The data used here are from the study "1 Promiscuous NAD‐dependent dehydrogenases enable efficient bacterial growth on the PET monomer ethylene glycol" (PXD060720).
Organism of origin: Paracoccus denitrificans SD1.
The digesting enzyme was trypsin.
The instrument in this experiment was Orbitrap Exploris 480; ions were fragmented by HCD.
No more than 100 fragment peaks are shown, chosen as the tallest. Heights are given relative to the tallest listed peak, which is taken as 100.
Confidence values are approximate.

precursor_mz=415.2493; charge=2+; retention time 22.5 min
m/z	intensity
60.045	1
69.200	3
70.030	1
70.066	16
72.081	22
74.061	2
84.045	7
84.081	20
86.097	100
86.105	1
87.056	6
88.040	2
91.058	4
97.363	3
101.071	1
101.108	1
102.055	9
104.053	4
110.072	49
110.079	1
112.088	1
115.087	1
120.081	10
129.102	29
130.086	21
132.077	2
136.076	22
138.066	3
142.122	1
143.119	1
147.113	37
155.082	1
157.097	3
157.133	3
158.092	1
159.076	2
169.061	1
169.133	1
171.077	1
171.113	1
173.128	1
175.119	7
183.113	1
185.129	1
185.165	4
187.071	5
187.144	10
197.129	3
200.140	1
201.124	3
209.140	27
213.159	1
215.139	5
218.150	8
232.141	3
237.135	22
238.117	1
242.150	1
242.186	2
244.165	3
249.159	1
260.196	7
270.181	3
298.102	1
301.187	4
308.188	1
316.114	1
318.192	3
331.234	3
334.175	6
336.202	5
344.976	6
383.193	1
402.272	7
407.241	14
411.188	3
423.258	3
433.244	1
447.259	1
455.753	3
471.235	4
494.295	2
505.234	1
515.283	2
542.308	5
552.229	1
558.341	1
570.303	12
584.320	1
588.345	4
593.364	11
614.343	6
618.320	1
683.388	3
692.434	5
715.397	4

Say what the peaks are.
72.08 Imm-V; 84.08 Imm-K-NH3; 86.10 Imm-L/I; 101.11 Imm-K; 110.07 Imm-H; 129.10 y1-H2O; 130.09 y1-NH3; 136.08 Imm-Y; 143.12 int(VA-CO); 147.11 y1; 171.11 int(VA); 209.14 a2; 237.14 b2; 242.19 y2-H2O; 260.20 y2; 270.18 int(VVA); 318.19 b3-H2O; 334.18 int(VAY); 336.20 b3; 407.24 b4; 423.26 y3; 433.24 int(VVAY); 447.26 int(VAYL); 494.30 y4; 542.31 a5; 570.30 b5; 593.36 y5; 683.39 b6; 692.43 y6

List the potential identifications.
HVVAYLK
Conf.: very high, 99%

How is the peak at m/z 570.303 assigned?
m/z 570.303 is labelled b5, which refers to the first 5 residues (HVVAY), charge 1+.

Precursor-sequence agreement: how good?
-2.1 ppm, based on a calculated m/z of 415.2502.

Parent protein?
ABC transporter related protein (Pden_3652, A1B875), residues 390 to 396.

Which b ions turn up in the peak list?
b2, b3, b4, b5 and b6.